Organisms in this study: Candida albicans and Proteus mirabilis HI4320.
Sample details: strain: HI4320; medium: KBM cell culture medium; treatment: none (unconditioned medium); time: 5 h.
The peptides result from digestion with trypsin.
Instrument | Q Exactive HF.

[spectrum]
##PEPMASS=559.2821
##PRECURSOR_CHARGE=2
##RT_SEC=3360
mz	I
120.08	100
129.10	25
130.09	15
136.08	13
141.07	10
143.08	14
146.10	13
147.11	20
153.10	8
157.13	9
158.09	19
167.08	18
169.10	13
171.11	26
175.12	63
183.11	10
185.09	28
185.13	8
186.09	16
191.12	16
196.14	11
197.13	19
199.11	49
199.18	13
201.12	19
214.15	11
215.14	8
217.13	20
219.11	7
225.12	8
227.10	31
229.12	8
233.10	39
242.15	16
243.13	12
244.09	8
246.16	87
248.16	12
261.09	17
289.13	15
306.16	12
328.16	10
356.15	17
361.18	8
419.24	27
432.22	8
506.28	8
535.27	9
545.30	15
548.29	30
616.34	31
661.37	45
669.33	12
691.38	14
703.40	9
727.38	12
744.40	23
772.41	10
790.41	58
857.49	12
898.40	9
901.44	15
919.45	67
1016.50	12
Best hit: TPEEIELMR (0.99)
PTMs: none; Formula: C47H80N12O17S; Precursor mass error: +1.0 ppm; Matched intensity: 35%; Cleavages seen: 8 of 8; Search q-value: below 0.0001; Source protein: Methionine aminopeptidase (map1, B4EVM1); Organism: Proteus mirabilis; Observed mass: 1116.550 Da
Identified fragments: 158.09 y1-NH3, 171.11 a2, 175.12 y1, 199.11 b2, 289.13 y2-NH3, 306.16 y2, 356.15 internal-PEE, 419.24 y3, 548.29 y4, 661.37 y5, 772.41 y6-H2O, 790.41 y6, 901.44 y7-H2O, 919.45 y7, 1016.50 y8
Probable second peptide in the scan: EMIQALADAR [z=2] - 246.16 y2, 261.09 b2, 361.18 y3, 432.22 y4, 545.30 y5, 616.34 y6, 744.40 y7